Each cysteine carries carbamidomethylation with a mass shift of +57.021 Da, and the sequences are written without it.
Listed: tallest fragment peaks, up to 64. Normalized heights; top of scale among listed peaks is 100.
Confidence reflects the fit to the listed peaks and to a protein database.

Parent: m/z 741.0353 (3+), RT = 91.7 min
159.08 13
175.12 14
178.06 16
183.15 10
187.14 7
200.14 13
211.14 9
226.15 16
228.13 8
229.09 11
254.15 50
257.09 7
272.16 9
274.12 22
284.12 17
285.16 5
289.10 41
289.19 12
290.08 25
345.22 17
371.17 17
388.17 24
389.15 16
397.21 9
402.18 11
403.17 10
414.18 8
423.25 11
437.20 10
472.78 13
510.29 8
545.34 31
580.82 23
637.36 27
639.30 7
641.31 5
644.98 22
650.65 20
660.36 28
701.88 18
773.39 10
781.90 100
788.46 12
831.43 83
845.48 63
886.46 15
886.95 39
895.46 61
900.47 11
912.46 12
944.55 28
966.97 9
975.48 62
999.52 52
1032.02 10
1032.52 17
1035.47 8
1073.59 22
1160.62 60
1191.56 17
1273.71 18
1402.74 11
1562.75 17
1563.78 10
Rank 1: GTLCQVCEISEVGKDSIGLR, probability 99%
Modified residues: only the fixed ones; Theoretical neutral mass: 2220.0879 Da; Precursor mass error: -1.7 ppm; Intensity explained: 78%; Protein's organism: Nematostella vectensis
Explained peaks: 781.90 [y14++]; 831.43 [y15++]; 845.48 [y8]; 975.48 [y17++]; 895.46 [y16++]; 1160.62 [y11]; 254.15 [b3-H2O]; 289.10 [int. CQ]; 886.95 [y16-NH3++]; 545.34 [y5]; 944.55 [y9]; 660.36 [y6]; 637.36 [y12++]; 290.08 [int. CE]; 388.17 [int. CQV]; 580.82 [y11++]; 274.12 [int. LC]; 1073.59 [y10]; 650.65 [y17+++]; 1273.71 [y12]; 701.88 [y13++]; 1032.52 [y18++ isotope]; 345.22 [y3]; 389.15 [int. VCE]; 886.46 [y16-H2O++]; 175.12 [y1]; 200.14 [int. QV-CO]; 159.08 [b2]; 472.78 [y9++]; 788.46 [y7]; 402.18 [int. LCQ]; 423.25 [y8++]; 1402.74 [y13]; 773.39 [y14-NH3++]; 403.17 [int. CEI]; 1032.02 [y18++]; 272.16 [b3]; 966.97 [y17-NH3++]; 228.13 [int. QV]; 414.18 [b4-H2O]; 641.31 [b6-H2O]

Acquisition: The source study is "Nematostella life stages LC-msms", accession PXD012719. Taxonomy: Nematostella vectensis. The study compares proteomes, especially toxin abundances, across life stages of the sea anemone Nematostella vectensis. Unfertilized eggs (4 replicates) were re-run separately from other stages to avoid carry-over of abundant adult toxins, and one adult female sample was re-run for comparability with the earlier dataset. Protein cleavage by trypsin. The instrument in this experiment was Q Exactive; ions were fragmented by HCD.